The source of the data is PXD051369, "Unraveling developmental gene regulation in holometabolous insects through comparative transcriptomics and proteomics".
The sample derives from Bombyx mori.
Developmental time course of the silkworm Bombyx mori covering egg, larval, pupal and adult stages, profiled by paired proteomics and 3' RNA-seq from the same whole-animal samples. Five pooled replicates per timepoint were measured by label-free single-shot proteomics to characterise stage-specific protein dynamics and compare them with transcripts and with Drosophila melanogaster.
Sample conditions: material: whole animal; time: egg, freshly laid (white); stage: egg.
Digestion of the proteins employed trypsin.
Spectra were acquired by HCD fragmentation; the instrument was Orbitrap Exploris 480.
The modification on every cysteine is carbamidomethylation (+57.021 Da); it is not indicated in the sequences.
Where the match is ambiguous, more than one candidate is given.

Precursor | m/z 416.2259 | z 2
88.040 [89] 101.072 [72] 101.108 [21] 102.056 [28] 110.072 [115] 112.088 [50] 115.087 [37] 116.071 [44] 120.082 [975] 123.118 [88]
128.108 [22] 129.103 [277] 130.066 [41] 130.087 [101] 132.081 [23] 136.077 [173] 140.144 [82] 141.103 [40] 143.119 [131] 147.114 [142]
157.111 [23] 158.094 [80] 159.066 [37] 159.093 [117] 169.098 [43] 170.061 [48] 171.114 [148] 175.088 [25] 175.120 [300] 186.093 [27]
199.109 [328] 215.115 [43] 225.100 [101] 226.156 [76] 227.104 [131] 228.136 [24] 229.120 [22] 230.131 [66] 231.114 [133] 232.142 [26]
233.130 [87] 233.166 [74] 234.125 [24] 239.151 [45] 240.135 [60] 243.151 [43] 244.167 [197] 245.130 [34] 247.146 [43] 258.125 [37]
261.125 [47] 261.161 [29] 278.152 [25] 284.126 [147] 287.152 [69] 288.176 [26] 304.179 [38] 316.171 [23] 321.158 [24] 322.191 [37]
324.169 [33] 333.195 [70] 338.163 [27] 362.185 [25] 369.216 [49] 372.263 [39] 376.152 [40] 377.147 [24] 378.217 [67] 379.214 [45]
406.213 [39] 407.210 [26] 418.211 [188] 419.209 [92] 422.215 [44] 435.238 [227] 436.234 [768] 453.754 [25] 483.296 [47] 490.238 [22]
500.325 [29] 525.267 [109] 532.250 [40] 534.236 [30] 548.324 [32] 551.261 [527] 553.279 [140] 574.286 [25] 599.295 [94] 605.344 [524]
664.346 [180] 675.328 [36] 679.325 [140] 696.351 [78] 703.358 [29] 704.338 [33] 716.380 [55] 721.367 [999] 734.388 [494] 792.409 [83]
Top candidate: PEGLPYR (confidence 0.99)
Modifications: none
Precursor mass error: +10.3 ppm
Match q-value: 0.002
Source protein: Uncharacterized protein (101738183, A0A8R1WL46)
Location: 83-89
Organism: Bombyx mori
Measured neutral mass: 830.437 Da
Specificity: one end was not made by the enzyme
Peak labels: 175.120 (y1), 435.238 (y3), 548.324 (y4), 605.344 (y5), 734.388 (y6), 227.104 (b2), 284.126 (b3), 157.111 (y1-18), 158.094 (y1-17), 321.158 (y2-17), 418.211 (y3-17), 716.380 (y6-18), 199.109 (a2), 102.056 (E immonium), 112.088 (R-17 immonium), 136.077 (Y immonium)